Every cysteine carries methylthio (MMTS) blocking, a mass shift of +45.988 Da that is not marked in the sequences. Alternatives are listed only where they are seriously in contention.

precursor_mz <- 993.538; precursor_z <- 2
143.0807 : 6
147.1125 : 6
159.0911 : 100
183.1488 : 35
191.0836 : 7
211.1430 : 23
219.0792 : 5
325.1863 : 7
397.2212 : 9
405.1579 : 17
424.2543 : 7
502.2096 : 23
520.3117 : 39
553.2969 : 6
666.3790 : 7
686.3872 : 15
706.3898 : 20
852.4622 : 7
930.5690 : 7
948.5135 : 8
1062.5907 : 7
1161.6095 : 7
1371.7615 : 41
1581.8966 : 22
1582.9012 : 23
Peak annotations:
- y1, 147.1125
- y4, 520.3117
- y5, 706.3898
- y7, 948.5135
- y11, 1371.7615
- y11^2+, 686.3872
- y13, 1581.8966
- b2, 219.0792
- b3, 405.1579
- b4, 502.2096
- a2, 191.0836
- internal PL-CO, 183.1488
- internal PL, 211.1430
- internal PLN, 325.1863
- internal WPL, 397.2212
- internal PLNV, 424.2543
- internal PLNVE, 553.2969
- internal PLNVEL, 666.3790
- imm. W, 159.0911
- y13 isotope, 1582.9012
ID: SMWPLPLNVELWPYIK
Confidence in the match: 0.90
Calculated monoisotopic mass: 1985.0485 Da
Share of listed intensity explained: 93%
From protein: Protein COS2 (COS2, P0CX12)
Neutral mass: 1985.061 Da

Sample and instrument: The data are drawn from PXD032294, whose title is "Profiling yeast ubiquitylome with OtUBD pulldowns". Source organism: Saccharomyces cerevisiae. The sample: material: whole cell lysate, affinity pulldown eluate; medium: YPD; time: mid-exponential phase. Cleaved with trypsin. Recorded on Q Exactive.